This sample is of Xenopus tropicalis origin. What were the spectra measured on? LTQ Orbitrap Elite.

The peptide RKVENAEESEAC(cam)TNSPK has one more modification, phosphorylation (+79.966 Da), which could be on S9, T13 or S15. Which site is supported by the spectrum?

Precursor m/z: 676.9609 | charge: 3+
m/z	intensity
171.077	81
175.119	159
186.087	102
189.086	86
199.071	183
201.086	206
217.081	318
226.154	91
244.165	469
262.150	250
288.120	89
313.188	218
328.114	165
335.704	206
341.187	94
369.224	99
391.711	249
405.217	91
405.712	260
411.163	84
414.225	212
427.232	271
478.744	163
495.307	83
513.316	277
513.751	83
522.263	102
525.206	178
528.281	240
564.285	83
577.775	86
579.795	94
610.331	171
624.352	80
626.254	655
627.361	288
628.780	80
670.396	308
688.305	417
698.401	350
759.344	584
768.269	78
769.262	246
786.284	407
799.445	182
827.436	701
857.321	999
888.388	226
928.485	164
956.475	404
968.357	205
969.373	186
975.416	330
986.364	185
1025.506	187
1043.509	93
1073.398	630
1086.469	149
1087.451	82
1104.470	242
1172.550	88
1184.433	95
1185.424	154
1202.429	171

The observation of y3 at 411.163 and y4 at 525.206 is consistent with S15 and inconsistent with T13. The modification must be on S15, not on S9, to fit y5 at 626.254, y6 at 786.284 and y7 at 857.321. The modified residue is S15: RKVENAEESEAC(cam)TNS(ph)PK.

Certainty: 0.99
Fragment annotation:
int NA	186.087
int ES-CO	189.086
int ES-H2O	199.071
int AE	201.086
int ES	217.081
y2-H2O	226.154
y2	244.165
int SEA	288.120
y3-H3PO4	313.188
b6-NH3²⁺	341.187
b7-H2O²⁺	405.217
b7-NH3²⁺	405.712
y3	411.163
b7²⁺	414.225
y4-H3PO4	427.232
b8²⁺	478.744
b4-H2O	495.307
b4	513.316
b9-NH3²⁺	513.751
b9²⁺	522.263
y4	525.206
y5-H3PO4	528.281
b10-H2O²⁺	577.775
b5-NH3	610.331
y5	626.254
b5	627.361
a6	670.396
y6-H3PO4	688.305
b6	698.401
y7-H3PO4	759.344
y6-H2O	768.269
y6-NH3	769.262
y6	786.284
a7	799.445
b7	827.436
y7	857.321
y8-H3PO4	888.388
a8	928.485
b8	956.475
y8-H2O	968.357
y8-H2O M+1	969.373
y9-H3PO4	975.416
y8	986.364
b9-H2O	1025.506
b9	1043.509
y9	1073.398
y10-H3PO4	1104.470
b10	1172.550
y10-H2O	1184.433
y10-NH3	1185.424
y10	1202.429